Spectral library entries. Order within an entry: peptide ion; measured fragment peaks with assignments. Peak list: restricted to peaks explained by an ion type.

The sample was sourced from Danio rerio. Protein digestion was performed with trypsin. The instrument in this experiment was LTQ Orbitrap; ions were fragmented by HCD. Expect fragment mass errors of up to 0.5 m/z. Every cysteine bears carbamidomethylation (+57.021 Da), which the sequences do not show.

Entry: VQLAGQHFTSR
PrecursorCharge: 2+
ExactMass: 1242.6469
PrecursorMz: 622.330
productMz: [174.97, 200.08, 211.01, 228.04, 313.17, 323.10, 324.09, 341.15, 363.24, 416.84, 508.73, 510.18, 630.31, 647.29, 648.27, 734.25, 775.35, 832.40, 833.39, 886.53, 903.41, 904.48, 998.55, 999.45, 1000.35, 1016.55, 1017.49, 1127.52, 1128.50, 1144.68]
relInt: [10.1, 9.6, 20.4, 94.7, 6.4, 7.4, 15.5, 22.1, 13.4, 16.2, 23.0, 21.6, 6.0, 25.0, 6.8, 4.1, 12.0, 71.9, 27.6, 5.9, 83.9, 24.7, 7.9, 10.3, 7.7, 100.0, 19.8, 6.8, 3.4, 2.9]
ion: ["y1", "a2", "b2-NH3", "b2", "a3", "b3-H2O", "b3-NH3 or y5^2+", "b3", "y3", "y7^2+", "y9^2+", "y4", "y5-NH3", "y5", "y5 isotope", "b7", "y6", "y7", "y7 isotope", "y8-NH3", "y8", "y8 isotope", "y9-H2O", "y9-NH3", "y9-NH3 isotope", "y9", "y9 isotope", "y10-NH3", "y10-NH3 isotope", "y10"]
Posterior probability: 0.99

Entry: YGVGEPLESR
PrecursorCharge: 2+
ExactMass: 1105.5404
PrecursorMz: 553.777
productMz: [175.14, 193.16, 221.14, 262.20, 301.26, 320.13, 377.06, 478.14, 488.25, 544.94, 601.33, 602.29, 730.30, 769.46, 787.36, 788.40, 828.41, 886.48, 887.52, 925.44, 943.43, 944.54]
relInt: [9.4, 4.8, 41.0, 9.0, 12.7, 7.9, 5.9, 10.8, 7.1, 21.1, 100.0, 21.4, 11.0, 5.0, 98.2, 30.0, 3.9, 14.0, 5.3, 1.8, 34.3, 14.0]
ion: ["y1", "a2", "b2", "y2", "y5^2+", "b3", "b4", "a5", "b5-H2O", "prec-H2O^2+", "y5", "y5 isotope", "y6", "y7-H2O", "y7", "y7 isotope", "b8-NH3", "y8", "y8 isotope", "y9-H2O", "y9", "y9 isotope"]
Posterior probability: 0.99

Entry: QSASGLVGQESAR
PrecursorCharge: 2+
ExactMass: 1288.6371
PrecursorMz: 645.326
productMz: [188.18, 198.11, 216.14, 246.17, 269.22, 357.16, 373.79, 462.34, 636.20, 746.47, 828.54, 859.45, 860.52, 916.49, 1003.50, 1044.38, 1074.54, 1161.61]
relInt: [23.9, 26.7, 24.6, 12.9, 19.1, 15.2, 17.2, 20.3, 100.0, 48.9, 7.1, 17.3, 11.8, 32.5, 28.1, 11.3, 24.1, 6.1]
ion: ["a2", "b2-H2O", "b2", "y2", "b3-H2O", "b4-NH3", "y7^2+", "y4", "prec-H2O^2+", "y7", "b9", "y8", "y8 isotope", "y9", "y10", "b11", "y11", "y12"]
Posterior probability: 0.99